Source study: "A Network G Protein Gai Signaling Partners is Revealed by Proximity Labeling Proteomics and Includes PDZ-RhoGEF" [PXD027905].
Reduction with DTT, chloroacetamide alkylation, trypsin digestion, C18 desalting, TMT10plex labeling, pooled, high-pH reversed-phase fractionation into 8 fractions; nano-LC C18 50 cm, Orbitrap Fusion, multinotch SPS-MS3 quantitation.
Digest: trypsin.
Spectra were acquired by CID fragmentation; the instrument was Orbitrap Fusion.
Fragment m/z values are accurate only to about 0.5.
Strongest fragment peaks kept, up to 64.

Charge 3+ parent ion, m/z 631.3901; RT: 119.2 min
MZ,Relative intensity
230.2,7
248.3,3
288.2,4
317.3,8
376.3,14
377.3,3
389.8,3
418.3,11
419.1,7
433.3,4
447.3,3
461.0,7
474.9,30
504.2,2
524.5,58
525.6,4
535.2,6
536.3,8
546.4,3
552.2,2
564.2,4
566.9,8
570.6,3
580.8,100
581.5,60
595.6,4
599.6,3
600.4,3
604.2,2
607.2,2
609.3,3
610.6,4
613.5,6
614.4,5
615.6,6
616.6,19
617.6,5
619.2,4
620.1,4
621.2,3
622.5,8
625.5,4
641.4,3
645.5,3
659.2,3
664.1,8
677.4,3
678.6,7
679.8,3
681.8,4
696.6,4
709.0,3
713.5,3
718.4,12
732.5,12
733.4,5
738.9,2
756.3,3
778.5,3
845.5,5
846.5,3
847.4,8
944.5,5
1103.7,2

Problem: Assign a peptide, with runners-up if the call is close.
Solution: [+229.1629]-VAQIHGIVLVPC[+57.0215]K[+229.1629] (prob. 0.99)

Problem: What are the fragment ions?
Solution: 580.8 (b9++), 524.5 (b8++), 474.9 (b7++), 376.3 (y1+), 732.5 (y4+), 418.3 (b6++), 536.3 (y2+), 944.5 (y6+), 845.5 (y5+), 733.4 (y4+ isotope), 641.4 (b4+), 846.5 (y5+ isotope), 778.5 (b5+), 377.3 (y1+ isotope)

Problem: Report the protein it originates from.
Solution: Ankyrin repeat domain-containing protein 27 (ANKRD27, Q96NW4), residues 28 to 40.